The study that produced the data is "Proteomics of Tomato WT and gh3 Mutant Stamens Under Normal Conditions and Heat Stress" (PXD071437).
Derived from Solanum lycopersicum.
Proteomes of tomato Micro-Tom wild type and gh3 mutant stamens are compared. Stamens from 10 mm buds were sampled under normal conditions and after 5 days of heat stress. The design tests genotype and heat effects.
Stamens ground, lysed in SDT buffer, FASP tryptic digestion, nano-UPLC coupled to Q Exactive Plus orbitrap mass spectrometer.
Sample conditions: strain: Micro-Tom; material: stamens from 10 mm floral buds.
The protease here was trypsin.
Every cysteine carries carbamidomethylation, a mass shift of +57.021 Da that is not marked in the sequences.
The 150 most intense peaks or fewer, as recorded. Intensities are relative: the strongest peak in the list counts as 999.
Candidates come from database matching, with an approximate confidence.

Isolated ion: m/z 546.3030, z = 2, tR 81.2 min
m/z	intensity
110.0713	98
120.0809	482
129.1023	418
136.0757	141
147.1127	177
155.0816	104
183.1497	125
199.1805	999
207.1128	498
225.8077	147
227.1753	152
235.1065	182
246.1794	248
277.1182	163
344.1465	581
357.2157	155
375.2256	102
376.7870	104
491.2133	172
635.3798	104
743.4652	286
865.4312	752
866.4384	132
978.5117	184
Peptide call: ILDDLFEVK [confident, 99%]
Mods: none; Molecular formula: C51H82N10O16; Matched intensity: 74%; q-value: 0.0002; From protein: CDK5RAP3-like protein (LOC101255773, A0A3Q7FHZ6); Neutral mass: 1090.591 Da; Order not shown by the fragments: L5-F6
Annotation:
- 147.1127: y1 +K
- 246.1794: y2 +V
- 375.2256: y3 +E
- 635.3798: y5 +LF
- 865.4312: y7 +DD
- 978.5117: y8 +L
- 227.1753: b2 +IL
- 129.1023: y1-H2O
- 357.2157: y3-H2O
- 199.1805: a2
- 277.1182: int(FE)
- 344.1465: int(LDD)
- 491.2133: int(DDLF)
- 120.0809: immonium F
- 866.4384: y7 isotope